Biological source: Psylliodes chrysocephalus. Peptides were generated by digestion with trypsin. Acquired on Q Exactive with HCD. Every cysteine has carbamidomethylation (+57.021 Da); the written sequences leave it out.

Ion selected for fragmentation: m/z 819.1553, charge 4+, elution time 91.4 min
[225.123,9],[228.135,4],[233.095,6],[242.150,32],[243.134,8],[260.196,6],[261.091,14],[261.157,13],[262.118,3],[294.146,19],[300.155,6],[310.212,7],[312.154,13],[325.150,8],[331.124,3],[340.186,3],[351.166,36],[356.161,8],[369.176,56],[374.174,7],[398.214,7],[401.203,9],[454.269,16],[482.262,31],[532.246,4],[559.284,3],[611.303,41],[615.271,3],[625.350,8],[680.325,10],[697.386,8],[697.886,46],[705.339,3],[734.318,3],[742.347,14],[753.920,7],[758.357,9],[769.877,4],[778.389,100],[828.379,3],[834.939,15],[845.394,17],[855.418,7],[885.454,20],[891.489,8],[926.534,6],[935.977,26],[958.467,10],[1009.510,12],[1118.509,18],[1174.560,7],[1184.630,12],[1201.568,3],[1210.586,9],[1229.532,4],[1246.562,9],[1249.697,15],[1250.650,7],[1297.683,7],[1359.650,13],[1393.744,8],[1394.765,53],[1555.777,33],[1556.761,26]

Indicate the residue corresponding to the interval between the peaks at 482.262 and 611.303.
Gap: 129.041 | Match: glutamate (E) | Residue mass: 129.043

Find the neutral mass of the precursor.
Neutral mass = 4 × (m/z − 1.00728) = 3272.592 Da.

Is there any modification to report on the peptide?
Yes (cyclisation to pyroglutamate on the N-terminus).

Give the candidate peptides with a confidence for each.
{"(-17.03)-QVTGLEMIASENFTTLPVLQCLSSCLHNK": 0.99}

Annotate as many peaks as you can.
225.12 is int LE-H2O | 233.10 is int EM-CO | 242.15 is int LQ | 243.13 is int LE | 261.09 is int EM | 261.16 is y2 | 262.12 is int NF | 294.15 is b3-H2O | 300.16 is int GLE | 310.21 is int LPV | 312.15 is b3 | 331.12 is int SEN | 351.17 is b4-H2O | 356.16 is int LEM-H2O | 369.18 is b4 | 374.17 is int LEM | 398.21 is y3 | 401.20 is int TGLE | 454.27 is a5 | 482.26 is b5 | 611.30 is b6 | 615.27 is y10-NH3 2+ | 680.33 is y11 2+ | 742.35 is b7 | 758.36 is y6 | 769.88 is y13-NH3 2+ | 778.39 is y13 2+ | 828.38 is y7-NH3 | 834.94 is y14 2+ | 845.39 is y7 | 855.42 is b8 | 885.45 is y15 2+ | 935.98 is y16 2+ | 958.47 is y8 | 1009.51 is y17 2+ | 1118.51 is y9 | 1174.56 is y20 2+ | 1201.57 is y21-NH3 2+ | 1229.53 is y10-NH3 | 1246.56 is y10 | 1359.65 is y11 | 1555.78 is y13

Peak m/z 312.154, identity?
The peak at m/z 312.154 is b3: the first 3 residues (QVT), charge 1+.